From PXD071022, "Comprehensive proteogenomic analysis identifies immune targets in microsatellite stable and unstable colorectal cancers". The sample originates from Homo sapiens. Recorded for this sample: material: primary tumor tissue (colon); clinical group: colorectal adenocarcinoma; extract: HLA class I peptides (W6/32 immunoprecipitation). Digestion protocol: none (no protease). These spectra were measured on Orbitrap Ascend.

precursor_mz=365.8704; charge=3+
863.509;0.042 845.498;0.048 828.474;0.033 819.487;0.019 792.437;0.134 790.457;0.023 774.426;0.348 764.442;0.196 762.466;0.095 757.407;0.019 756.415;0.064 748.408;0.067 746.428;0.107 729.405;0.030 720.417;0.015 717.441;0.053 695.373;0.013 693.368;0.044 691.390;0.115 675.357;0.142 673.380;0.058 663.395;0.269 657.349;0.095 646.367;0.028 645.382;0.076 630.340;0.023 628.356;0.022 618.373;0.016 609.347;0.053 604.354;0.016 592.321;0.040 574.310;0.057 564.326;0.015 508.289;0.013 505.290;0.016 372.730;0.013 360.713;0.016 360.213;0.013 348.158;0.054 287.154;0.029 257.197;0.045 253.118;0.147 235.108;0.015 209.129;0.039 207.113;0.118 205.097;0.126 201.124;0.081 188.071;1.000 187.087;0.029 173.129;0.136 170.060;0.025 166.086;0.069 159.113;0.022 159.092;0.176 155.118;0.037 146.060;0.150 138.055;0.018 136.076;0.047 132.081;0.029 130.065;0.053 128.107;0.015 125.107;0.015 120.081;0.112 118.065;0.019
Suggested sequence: RKYGSVTVW (confident, 99%)
PTMs: none; Elemental formula: C51H78N14O13; Explained intensity: 32%; Cleavages seen: 5 of 8; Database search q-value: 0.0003
Ions assigned:
* 205.10 = y1
* 505.29 = b4
* 592.32 = b5
* 691.39 = b6
* 792.44 = b7
* 187.09 = y1-H2O
* 574.31 = b5-H2O
* 673.38 = b6-H2O
* 774.43 = b7-H2O
* 564.33 = a5
* 663.40 = a6
* 764.44 = a7
* 136.08 = Y immonium
* 159.09 = W immonium